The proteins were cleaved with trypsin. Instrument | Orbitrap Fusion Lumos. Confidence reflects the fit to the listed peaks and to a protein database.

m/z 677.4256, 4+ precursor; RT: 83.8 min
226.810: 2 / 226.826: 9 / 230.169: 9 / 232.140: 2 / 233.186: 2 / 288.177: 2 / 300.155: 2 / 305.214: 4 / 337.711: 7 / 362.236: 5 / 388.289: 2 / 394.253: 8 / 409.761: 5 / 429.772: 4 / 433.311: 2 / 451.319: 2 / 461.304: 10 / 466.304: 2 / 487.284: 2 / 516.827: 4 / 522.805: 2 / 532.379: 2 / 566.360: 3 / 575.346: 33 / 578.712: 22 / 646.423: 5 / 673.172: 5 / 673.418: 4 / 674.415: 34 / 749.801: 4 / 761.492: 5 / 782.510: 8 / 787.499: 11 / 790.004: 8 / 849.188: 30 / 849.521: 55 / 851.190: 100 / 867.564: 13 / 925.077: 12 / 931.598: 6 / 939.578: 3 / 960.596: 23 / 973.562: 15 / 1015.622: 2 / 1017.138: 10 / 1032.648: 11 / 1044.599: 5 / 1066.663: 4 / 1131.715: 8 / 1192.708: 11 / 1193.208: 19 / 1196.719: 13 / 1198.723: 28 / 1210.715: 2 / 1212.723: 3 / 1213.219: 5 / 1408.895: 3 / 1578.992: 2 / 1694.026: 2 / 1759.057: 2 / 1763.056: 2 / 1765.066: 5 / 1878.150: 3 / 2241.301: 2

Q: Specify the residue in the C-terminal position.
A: It is arginine (R).

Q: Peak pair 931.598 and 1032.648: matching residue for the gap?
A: They sit 101.050 apart, and that matches threonine (T) (residue mass 101.048).

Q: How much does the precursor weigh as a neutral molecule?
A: Evaluating 4 × (m/z − 1.00728) gives 2705.673 Da.

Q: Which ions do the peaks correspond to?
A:
232.140 y2
761.492 y4
409.761 y5^2
931.598 y6
466.304 y6^2
1032.648 y7
516.827 y7^2
1131.715 y8
566.360 y8^2
782.510 y9^2
867.564 y11^2
578.712 y11^3
925.077 y12^2
960.596 y13^2
1017.138 y14^2
1066.663 y15^2
362.236 b1
461.304 b2
575.346 b3
674.415 b4
787.499 b5
973.562 b7
1044.599 b8
1015.622 y7-NH3
1759.057 b12-NH3
433.311 a2
646.423 a4
673.172 precursor-NH3^4
300.155 int. LAD
532.379 int. VK(tmtpro)
305.214 tag ion
673.418 precursor-NH3^4+i

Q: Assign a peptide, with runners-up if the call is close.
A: (tmtpro)-GVNVLADAVK(tmtpro)VTLGPK(tmtpro)GR (99%)